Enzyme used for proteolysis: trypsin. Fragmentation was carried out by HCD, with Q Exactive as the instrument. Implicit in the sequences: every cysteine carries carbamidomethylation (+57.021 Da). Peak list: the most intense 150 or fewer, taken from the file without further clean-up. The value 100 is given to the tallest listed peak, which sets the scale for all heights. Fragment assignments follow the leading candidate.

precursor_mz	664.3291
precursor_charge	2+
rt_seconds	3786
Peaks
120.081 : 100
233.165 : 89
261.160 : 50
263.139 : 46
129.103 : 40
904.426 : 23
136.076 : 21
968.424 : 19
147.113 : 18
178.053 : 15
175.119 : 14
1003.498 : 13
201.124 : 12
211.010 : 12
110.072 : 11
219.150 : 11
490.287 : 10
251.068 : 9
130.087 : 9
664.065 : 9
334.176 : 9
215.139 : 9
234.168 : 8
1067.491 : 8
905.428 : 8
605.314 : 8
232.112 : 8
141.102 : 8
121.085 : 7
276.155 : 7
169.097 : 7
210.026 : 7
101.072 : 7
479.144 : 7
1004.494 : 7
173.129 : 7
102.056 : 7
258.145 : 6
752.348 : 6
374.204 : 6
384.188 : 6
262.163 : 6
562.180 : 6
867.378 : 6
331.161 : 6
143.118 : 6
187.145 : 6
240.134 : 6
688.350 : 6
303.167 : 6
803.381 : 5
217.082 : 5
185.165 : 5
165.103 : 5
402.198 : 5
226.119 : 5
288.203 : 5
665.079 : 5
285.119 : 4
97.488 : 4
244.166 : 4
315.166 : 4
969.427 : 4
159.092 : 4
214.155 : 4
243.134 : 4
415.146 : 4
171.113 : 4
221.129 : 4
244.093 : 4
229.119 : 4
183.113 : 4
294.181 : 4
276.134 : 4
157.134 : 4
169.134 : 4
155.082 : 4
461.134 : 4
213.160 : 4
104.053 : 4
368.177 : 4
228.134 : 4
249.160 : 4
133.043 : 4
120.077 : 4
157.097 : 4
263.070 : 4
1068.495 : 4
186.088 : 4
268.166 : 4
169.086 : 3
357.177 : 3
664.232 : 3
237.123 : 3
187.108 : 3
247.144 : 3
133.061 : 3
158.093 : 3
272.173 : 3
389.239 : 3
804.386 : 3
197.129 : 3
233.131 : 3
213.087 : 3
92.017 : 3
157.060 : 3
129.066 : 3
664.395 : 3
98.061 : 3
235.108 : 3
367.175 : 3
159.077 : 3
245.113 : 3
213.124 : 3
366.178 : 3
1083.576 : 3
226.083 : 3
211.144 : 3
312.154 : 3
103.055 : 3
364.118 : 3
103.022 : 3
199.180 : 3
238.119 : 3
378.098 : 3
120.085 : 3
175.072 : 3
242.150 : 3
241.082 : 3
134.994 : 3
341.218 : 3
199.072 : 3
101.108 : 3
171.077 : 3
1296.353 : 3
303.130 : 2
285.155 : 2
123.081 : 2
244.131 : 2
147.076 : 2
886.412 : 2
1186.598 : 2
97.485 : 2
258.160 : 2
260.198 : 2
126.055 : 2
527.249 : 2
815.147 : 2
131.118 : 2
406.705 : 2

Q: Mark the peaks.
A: 147.113 (y1 +K); 276.155 (y2 +E); 389.239 (y3 +I); 490.287 (y4 +T); 605.314 (y5 +D); 752.348 (y6 +M(+15.99)); 867.378 (y7 +D); 968.424 (y8 +T); 1067.491 (y9 +V); 261.160 (b2 +LF); 129.103 (y1-H2O); 130.087 (y1-NH3); 258.145 (y2-H2O); 688.350 (y6-CH4SO); 803.381 (y7-CH4SO); 904.426 (y8-CH4SO); 1003.498 (y9-CH4SO); 233.165 (a2); 364.118 (int TDM(+15.99)); 378.098 (int DM(+15.99)D); 479.144 (int TDM(+15.99)D); 101.108 (imm(K)); 102.056 (imm(E)); 104.053 (imm(M)); 120.081 (imm(F)); 121.085 (imm(F) M+1); 234.168 (a2 M+1); 262.163 (b2 M+1); 804.386 (y7-CH4SO M+1); 905.428 (y8-CH4SO M+1); 969.427 (y8 M+1); 1004.494 (y9-CH4SO M+1); 1068.495 (y9 M+1)

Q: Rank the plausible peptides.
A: LFVTDM(+15.99)DTIEK (very high, 99%)

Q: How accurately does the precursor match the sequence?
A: theoretical_mz=664.3261; error=+4.5 ppm.

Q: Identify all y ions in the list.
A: y1, y2, y3, y4, y5, y6, y7, y8 and y9.

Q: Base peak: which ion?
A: At m/z 120.081: imm(F), corresponding to the immonium ion of phenylalanine.